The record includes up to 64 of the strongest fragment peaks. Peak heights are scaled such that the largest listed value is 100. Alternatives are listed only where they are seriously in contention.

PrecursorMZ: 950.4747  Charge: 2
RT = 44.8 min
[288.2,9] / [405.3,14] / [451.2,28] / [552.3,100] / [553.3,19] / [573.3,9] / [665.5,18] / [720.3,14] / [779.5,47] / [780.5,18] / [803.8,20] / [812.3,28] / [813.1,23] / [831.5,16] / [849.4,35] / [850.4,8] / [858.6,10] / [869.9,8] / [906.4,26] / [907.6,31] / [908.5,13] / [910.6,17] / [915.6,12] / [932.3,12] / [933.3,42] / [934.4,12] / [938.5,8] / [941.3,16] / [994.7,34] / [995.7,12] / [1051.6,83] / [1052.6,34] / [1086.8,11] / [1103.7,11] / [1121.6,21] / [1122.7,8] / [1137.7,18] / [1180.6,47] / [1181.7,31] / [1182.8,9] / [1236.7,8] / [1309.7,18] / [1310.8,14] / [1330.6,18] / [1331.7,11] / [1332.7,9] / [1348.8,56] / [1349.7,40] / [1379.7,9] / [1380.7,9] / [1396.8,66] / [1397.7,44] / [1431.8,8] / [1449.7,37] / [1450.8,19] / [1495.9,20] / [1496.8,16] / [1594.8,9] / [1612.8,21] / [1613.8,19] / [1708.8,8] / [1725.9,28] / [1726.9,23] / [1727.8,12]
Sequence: LYQVSEEGSQNITYIR
Chance of being right: 99%
Mods: none
Elemental formula: C83H130N22O29
Calculated monoisotopic mass: 1898.9374 Da
Precursor mass error: -1.3 ppm
Explained intensity: 81%
Bond coverage: 13 of 15
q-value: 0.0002
Neutral mass: 1898.935 Da
Order not fixed by the main ion series: L1-Q3
Peak identities: 552.3 y4, 1051.6 y9, 1396.8 y12, 1348.8 b12, 1180.6 y10, 779.5 y6, 1397.7 y12 13C, 1349.7 b12 13C, 1449.7 b13, 849.4 b7, 994.7 y8, 1052.6 y9 13C, 1181.7 y10 13C, 907.6 y7, 451.2 y3, 1725.9 b15, 906.4 b8, 1726.9 b15 13C, 1612.8 b14, 1121.6 b10, 1495.9 y13, 1450.8 b13 13C, 1613.8 b14 13C, 553.3 y4 13C, 1330.6 b12-18, 665.5 y5, 780.5 y6 13C, 1309.7 y11, 941.3 precursor-18^2+, 831.5 b7-18, 1496.8 y13 13C, 1310.8 y11 13C, 405.3 b3, 720.3 b6, 908.5 y7 13C, 995.7 y8 13C, 1103.7 b10-18, 1379.7 y12-17, 1594.8 b14-18, 573.3 b5-18, 288.2 y2, 1380.7 y12-17 13C, 1122.7 b10 13C, 850.4 b7 13C, 1708.8 b15-17, 1431.8 b13-18

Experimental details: Proteins were subjected to digestion with trypsin. Spectra were recorded on LTQ Orbitrap Velos using CID fragmentation. The fragment scans are low resolution (about ±0.5 m/z).